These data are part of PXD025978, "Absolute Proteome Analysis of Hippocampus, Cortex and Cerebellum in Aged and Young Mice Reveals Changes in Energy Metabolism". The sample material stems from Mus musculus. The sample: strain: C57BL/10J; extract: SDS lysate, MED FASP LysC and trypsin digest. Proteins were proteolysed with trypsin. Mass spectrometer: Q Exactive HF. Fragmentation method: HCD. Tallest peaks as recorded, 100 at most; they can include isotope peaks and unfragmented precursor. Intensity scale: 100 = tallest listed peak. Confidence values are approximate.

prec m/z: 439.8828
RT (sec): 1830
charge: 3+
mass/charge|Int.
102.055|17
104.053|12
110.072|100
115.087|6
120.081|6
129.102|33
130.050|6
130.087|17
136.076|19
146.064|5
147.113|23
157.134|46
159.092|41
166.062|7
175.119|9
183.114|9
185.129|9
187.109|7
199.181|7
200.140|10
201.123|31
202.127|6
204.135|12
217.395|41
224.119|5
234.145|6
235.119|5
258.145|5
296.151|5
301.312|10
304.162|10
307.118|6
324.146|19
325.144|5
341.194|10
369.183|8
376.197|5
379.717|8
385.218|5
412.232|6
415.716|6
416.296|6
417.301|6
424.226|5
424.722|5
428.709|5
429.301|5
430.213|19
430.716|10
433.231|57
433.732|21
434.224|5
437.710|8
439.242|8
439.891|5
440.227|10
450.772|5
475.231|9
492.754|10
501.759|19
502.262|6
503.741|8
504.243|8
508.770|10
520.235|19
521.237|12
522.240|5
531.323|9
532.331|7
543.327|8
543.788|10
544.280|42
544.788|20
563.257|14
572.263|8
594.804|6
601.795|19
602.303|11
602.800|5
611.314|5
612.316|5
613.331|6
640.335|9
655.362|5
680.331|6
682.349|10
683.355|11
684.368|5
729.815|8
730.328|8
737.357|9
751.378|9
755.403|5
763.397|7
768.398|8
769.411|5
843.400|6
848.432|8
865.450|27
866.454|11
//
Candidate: [Acetyl]-SWHPQYRSSK [99%]
Modified residues: acetylation on the N-terminus
Precursor mass error: +0.3 ppm
Share of listed intensity explained: 38%
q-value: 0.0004
Protein's organism: Mus musculus
Observed mass: 1316.627 Da
Residues whose order the peaks leave open: Y6-S8
Identified fragments: [(147.113, "y1"), (234.145, "y2"), (640.335, "y5"), (768.398, "y6"), (865.450, "y7"), (433.231, "y7++"), (501.759, "y8++"), (594.804, "y9++"), (130.050, "b1"), (129.102, "y1-H2O"), (130.087, "y1-NH3"), (751.378, "y6-NH3"), (376.197, "y6-NH3++"), (848.432, "y7-NH3"), (424.226, "y7-H2O++"), (424.722, "y7-NH3++"), (492.754, "y8-H2O++"), (102.055, "a1"), (110.072, "imm H"), (136.076, "imm Y"), (159.092, "imm W"), (433.732, "y7++ 13C"), (502.262, "y8++ 13C"), (866.454, "y7 13C")]
Looks chimeric with: ALLNNSHYYHMAHGK, charge 4, m/z 439.71; its peaks: b2 185.129, y2 204.135, y3 341.194, y4 412.232, b6 613.331, y6 680.331